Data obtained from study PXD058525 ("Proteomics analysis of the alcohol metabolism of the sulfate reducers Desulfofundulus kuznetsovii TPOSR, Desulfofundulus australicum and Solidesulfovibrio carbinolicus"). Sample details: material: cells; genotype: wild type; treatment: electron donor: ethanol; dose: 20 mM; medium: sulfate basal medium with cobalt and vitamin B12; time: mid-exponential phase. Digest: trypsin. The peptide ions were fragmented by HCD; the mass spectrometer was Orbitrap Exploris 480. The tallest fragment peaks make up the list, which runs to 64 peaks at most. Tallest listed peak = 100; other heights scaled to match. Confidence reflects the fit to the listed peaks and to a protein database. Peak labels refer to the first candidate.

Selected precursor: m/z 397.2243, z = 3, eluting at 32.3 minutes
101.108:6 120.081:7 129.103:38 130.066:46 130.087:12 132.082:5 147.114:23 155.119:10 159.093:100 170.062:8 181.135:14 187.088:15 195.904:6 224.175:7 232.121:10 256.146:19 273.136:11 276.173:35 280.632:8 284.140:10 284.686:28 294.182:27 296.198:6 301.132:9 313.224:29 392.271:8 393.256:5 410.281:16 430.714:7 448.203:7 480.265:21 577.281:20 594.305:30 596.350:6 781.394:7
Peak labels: y1 +K = 147.11 | y2 +F = 294.18 | y3 +W = 480.27 | y4 +N = 594.31 | b3 +KLA = 313.22 | b4 +P = 410.28 | b5 +W = 596.35 | y1-H2O = 129.10 | y1-NH3 = 130.09 | y2-H2O = 276.17 | y3-NH3^2 = 232.12 | y4-NH3 = 577.28 | y6-NH3^2 = 430.71 | b2-H2O = 224.18 | b3-NH3 = 296.20 | b4-H2O = 392.27 | b4-NH3 = 393.26 | a1 = 101.11 | internal PW-CO = 256.15 | internal WN-CO = 273.14 | internal PW = 284.14 | internal WN = 301.13 | internal NWF = 448.20 | Imm-F = 120.08 | Imm-W = 159.09
Plausible peptides:
1) KLAPWNWFK (prob. 99%)
Elemental formula: C61H84N14O11
Calculated mass: 1188.6444 Da
Intensity explained: 76%
Bond coverage: 6 of 8
From protein: Hsp20/alpha crystallin family protein (C3Y92_06030, A0A4V0YQM5)
Observed mass: 1188.651 Da